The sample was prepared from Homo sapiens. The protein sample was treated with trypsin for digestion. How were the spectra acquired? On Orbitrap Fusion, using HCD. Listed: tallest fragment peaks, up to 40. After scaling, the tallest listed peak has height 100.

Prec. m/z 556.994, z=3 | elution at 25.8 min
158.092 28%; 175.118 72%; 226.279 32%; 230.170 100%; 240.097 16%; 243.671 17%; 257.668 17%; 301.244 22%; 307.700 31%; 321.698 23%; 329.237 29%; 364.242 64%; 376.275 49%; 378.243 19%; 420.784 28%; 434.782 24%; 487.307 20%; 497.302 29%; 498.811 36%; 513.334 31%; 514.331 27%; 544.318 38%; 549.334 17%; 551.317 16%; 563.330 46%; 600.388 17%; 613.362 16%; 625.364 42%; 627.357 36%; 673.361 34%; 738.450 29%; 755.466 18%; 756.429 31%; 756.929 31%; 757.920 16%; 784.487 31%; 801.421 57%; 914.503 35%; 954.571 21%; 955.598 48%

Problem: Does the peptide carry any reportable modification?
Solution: Yes: a TMT 6/10/11-plex tag on the N-terminus.

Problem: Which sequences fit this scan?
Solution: (+229.16)-RQQLLQEQQLR, very high, 99%

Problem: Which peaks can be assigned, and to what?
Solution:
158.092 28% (y1-NH3); 175.118 72% (y1); 226.279 32% (unknown); 230.170 100% (tag ion); 240.097 16% (unknown); 243.671 17% (unknown); 257.668 17% (b2++); 301.244 22% (unknown); 307.700 31% (unknown); 321.698 23% (b3++); 329.237 29% (unknown); 364.242 64% (unknown); 376.275 49% (unknown); 378.243 19% (b4++); 420.784 28% (unknown); 434.782 24% (b5++); 487.307 20% (unknown); 497.302 29% (b2-NH3); 498.811 36% (b6++); 513.334 31% (unknown); 514.331 27% (b2); 544.318 38% (y4); 549.334 17% (unknown); 551.317 16% (prec-NH3+++); 563.330 46% (b7++); 600.388 17% (unknown); 613.362 16% (unknown); 625.364 42% (b3-NH3); 627.357 36% (b8++); 673.361 34% (y5); 738.450 29% (b4-NH3); 755.466 18% (b4); 756.429 31% (unknown); 756.929 31% (unknown); 757.920 16% (unknown); 784.487 31% (unknown); 801.421 57% (y6); 914.503 35% (y7); 954.571 21% (unknown); 955.598 48% (unknown)

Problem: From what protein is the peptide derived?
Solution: Mitogen-activated protein kinase kinase kinase kinase 4 (MAP4K4, O95819), residues 372 to 382.

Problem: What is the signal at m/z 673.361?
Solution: m/z: 673.361 | Ion: y5 | Description: the last 5 residues (EQQLR), charge 1+